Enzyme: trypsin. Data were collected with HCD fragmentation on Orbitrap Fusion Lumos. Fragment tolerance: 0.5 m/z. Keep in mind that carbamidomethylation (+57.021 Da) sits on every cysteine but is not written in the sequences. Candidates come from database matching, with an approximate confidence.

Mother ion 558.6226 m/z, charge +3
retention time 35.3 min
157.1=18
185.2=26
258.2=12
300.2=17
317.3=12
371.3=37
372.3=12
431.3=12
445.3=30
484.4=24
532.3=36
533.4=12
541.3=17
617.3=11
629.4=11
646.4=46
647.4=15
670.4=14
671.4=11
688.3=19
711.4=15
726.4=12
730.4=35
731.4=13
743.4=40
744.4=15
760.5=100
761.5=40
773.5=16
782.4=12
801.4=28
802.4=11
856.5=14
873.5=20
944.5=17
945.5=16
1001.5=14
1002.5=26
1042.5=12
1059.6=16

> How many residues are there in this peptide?
17 residues in total.

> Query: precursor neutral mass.
Subtract 1.00728 from the m/z and multiply the result by 3: 1672.846 Da.

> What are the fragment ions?
a2 at 157.1 | b2 at 185.2 | y3 at 317.3 | b4 at 371.3 | b4 isotope at 372.3 | y5 at 445.3 | b5 at 484.4 | y6 at 532.3 | y6 isotope at 533.4 | y7-NH3 at 629.4 | y7 at 646.4 | y7 isotope at 647.4 | b14-H2O++ at 670.4 | b7 at 730.4 | b7 isotope at 731.4 | y8-NH3 at 743.4 | y8-NH3 isotope at 744.4 | y8 at 760.5 | y8 isotope at 761.5 | b8 at 801.4 | b8 isotope at 802.4 | y9-NH3 at 856.5 | y9 at 873.5 | y10 at 944.5 | y11-NH3 at 1042.5 | y11 at 1059.6

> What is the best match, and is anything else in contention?
LAGEIMDALNNSGAAVK (firm, 99%)

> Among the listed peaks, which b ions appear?
b2, b4, b5, b7 and b8.

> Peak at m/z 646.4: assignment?
The m/z 646.4 peak is y7, meaning the last 7 residues (NSGAAVK), charge 1+.